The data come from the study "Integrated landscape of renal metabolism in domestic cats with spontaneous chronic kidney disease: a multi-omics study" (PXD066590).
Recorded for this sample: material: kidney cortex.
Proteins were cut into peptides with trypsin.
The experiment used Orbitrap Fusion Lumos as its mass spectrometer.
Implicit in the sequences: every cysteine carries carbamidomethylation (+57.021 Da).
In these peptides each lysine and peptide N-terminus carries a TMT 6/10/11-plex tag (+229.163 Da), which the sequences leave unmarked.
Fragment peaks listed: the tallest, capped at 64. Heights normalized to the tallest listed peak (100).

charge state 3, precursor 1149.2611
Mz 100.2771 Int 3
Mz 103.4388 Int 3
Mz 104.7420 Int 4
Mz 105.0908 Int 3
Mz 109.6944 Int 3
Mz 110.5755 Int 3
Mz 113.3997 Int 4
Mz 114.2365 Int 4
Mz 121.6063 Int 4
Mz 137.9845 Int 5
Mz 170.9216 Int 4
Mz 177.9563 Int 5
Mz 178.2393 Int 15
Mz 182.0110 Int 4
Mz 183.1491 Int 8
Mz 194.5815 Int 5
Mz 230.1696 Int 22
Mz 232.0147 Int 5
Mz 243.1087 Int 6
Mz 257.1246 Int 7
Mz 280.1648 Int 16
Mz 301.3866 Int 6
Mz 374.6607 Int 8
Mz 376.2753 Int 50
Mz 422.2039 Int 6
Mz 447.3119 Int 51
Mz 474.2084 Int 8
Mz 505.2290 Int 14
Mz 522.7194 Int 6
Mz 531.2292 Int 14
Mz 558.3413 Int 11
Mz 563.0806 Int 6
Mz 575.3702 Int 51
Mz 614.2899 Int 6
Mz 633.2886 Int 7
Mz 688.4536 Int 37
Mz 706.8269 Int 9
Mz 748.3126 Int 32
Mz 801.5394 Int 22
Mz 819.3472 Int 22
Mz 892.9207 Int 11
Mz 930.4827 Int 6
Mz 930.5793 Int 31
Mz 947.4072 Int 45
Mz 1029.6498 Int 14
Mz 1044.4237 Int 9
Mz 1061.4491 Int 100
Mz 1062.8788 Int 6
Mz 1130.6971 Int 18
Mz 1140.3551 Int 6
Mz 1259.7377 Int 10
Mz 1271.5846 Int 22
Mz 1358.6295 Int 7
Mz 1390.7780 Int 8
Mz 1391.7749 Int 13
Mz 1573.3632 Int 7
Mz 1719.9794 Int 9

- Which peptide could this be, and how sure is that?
  CDQDAQNPLSAGLQGASLMETVELLQAK
Match probability: 0.99

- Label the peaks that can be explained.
  230.1696 tag ion, 243.1087 internal-QN, 257.1246 internal-QGA, 376.2753 y1+, 447.3119 y2+, 505.2290 b2+, 558.3413 y3-NH3+, 575.3702 y3+, 633.2886 b3+, 688.4536 y4+, 748.3126 b4+, 801.5394 y5+, 819.3472 b5+, 930.5793 y6+, 947.4072 b6+, 1029.6498 y7+, 1044.4237 b7-NH3+, 1061.4491 b7+, 1130.6971 y8+, 1259.7377 y9+, 1271.5846 b9+, 1358.6295 b10+, 1390.7780 y10+

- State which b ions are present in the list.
  b2, b3, b4, b5, b6, b7, b9 and b10.

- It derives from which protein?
  Dynactin subunit 2 (DCTN2, A0ABI7YXV2), residues 244 to 271.

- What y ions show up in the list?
  y1, y2, y3, y4, y5, y6, y7, y8, y9 and y10.